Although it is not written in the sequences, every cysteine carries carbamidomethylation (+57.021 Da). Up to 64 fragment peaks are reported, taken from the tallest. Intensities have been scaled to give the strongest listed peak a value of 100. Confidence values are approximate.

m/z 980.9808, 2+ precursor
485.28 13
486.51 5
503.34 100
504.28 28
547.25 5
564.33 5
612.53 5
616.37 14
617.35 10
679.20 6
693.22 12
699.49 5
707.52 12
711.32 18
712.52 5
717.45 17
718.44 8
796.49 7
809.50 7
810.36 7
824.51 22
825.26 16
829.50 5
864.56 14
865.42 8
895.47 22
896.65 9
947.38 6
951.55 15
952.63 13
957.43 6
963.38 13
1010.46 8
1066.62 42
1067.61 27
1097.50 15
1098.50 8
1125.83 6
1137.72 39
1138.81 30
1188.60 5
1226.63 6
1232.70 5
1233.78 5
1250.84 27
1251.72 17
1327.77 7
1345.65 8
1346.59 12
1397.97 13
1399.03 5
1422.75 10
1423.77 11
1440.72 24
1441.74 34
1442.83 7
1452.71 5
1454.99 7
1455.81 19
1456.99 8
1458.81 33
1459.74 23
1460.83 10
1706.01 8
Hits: {"EDVYGFLADSFTLPTGTK": "secure, 99%"}
Precursor error: +0.2 ppm
Matched intensity: 72%
Cleavages seen: 10 of 17
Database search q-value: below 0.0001
Protein match: Probable sugar-binding periplasmic protein (H641_05700, U1EXT0)
Neutral mass: 1959.947 Da
Annotation: y(5)-H2O = 485.28, y(5) = 503.34, y(5) M+1 = 504.28, b(5)-NH3 = 547.25, b(5) = 564.33, y(6) = 616.37, b(6)-H2O = 693.22, b(6) = 711.32, y(7) = 717.45, y(7) M+1 = 718.44, a(7) = 796.49, y(15)(2+) = 809.50, b(7) = 824.51, y(8) = 864.56, y(8) M+1 = 865.42, b(8) = 895.47, b(8) M+1 = 896.65, y(9) = 951.55, b(9) = 1010.46, y(10) = 1066.62, y(10) M+1 = 1067.61, b(10) = 1097.50, b(10) M+1 = 1098.50, y(11) = 1137.72, y(11) M+1 = 1138.81, b(11)-H2O = 1226.63, y(12)-H2O = 1232.70, y(12) = 1250.84, y(12) M+1 = 1251.72, b(12)-H2O = 1327.77, b(12) = 1345.65, y(13) = 1397.97, y(13) M+1 = 1399.03, b(13)-H2O = 1440.72, b(13) = 1458.81, b(13) M+1 = 1459.74

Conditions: The sample was obtained from Cutibacterium granulosum DSM 20700. Proteins were cut into peptides with trypsin. Spectra from Orbitrap Fusion Lumos, fragmentation method CID. Fragment tolerance: 0.5 m/z.